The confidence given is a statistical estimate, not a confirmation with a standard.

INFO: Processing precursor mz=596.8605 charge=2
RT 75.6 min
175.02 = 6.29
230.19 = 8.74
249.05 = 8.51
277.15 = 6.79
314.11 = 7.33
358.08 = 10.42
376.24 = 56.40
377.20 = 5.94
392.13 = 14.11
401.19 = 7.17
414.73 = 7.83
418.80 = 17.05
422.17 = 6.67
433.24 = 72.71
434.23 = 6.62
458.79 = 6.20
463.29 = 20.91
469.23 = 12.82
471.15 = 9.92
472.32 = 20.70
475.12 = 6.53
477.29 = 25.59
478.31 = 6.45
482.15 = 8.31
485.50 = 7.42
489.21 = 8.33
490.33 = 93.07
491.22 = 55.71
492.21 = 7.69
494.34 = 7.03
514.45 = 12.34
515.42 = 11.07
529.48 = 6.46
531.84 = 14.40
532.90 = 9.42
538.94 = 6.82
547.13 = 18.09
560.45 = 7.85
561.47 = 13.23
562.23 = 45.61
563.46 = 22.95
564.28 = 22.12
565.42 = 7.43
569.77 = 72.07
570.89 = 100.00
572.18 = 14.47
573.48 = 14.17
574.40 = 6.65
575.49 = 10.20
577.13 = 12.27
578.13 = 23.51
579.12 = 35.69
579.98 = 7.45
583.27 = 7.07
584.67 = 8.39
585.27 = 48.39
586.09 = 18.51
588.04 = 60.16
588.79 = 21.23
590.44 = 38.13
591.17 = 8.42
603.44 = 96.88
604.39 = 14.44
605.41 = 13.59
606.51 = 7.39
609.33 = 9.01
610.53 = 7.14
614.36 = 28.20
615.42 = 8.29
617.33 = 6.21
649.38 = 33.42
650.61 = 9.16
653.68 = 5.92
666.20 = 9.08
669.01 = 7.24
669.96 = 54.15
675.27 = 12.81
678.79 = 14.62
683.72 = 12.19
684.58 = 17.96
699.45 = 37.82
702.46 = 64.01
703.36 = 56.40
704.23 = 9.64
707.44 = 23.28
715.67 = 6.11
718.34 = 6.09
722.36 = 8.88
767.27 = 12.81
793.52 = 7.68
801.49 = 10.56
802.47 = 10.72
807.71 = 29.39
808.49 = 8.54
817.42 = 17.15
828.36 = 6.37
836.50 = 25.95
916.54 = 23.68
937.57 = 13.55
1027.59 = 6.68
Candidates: {"YIDVVINK(tmt)": "99%"}
Modifications: a TMT 6/10/11-plex tag on K8
Monoisotopic mass: 1191.7066 Da
Precursor error: -0.1 ppm
Bond coverage: 6 of 7
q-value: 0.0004
Protein: KH domain-containing, RNA-binding, signal transduction-associated protein 3 (KHDRBS3, O75525)
Protein positions: 45-52
Species: Homo sapiens
Observed mass: 1191.706 Da
Peak annotations: a2 249.05 | b2 277.15 | y1 376.24 | y1 isotope 377.20 | b3 392.13 | y6^2+ 458.79 | y2-H2O 472.32 | y2 490.33 | precursor-H2O^2+ 588.04 | b5 590.44 | y3 603.44 | y3 isotope 604.39 | y4 702.46 | y5 801.49 | b7 817.42 | y6 916.54

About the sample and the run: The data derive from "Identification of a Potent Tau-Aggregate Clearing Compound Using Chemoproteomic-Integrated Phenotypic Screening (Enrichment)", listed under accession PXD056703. Organism: Homo sapiens. Sample details: strain: SH-SY5Y; material: cell lysate; extract: streptavidin enrichment of probe-labelled proteins. Proteins were subjected to digestion with trypsin. Spectra were acquired by CID fragmentation; the instrument was Orbitrap Fusion Lumos. Low-resolution MS/MS; allow 0.5 m/z on fragment masses.